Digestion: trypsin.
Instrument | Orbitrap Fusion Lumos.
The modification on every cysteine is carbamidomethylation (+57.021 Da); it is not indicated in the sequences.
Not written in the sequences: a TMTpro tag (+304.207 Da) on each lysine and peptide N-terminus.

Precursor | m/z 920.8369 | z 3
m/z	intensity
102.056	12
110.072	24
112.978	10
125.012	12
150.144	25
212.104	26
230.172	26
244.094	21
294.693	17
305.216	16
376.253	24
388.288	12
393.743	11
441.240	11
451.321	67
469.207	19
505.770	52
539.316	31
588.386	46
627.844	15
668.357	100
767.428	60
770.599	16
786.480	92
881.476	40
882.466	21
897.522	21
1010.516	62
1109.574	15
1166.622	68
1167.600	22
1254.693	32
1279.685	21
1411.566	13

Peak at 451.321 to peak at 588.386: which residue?
The spacing of 137.065 matches histidine (H), whose residue mass is 137.059.

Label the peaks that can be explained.
* 451.321 = y1 +K
* 588.386 = y2 +H
* 294.693 = y2 2+
* 786.480 = y4 +PT
* 393.743 = y4 2+
* 1254.693 = y8
* 627.844 = y8 2+
* 376.253 = b1 +A
* 539.316 = b2 +Y
* 668.357 = b3 +E
* 767.428 = b4 +V
* 881.476 = b5 +N
* 1010.516 = b6 +E
* 1109.574 = b7 +V
* 1166.622 = b8 +G
* 1279.685 = b9 +I
* 897.522 = y5-NH3
* 212.104 = internal NP
* 244.094 = internal NE
* 469.207 = internal PNEQ
* 102.056 = E immonium
* 110.072 = H immonium
* 305.216 = cleaved tag

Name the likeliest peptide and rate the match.
AYEVNEVGILNPNEQPTHK (0.99)

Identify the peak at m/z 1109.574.
The ion observed at m/z 1109.574 is b7. It represents the first 7 residues (AYEVNEV), charge 1+.

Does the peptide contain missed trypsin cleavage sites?
None present.

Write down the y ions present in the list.
y1, y2, y4 and y8.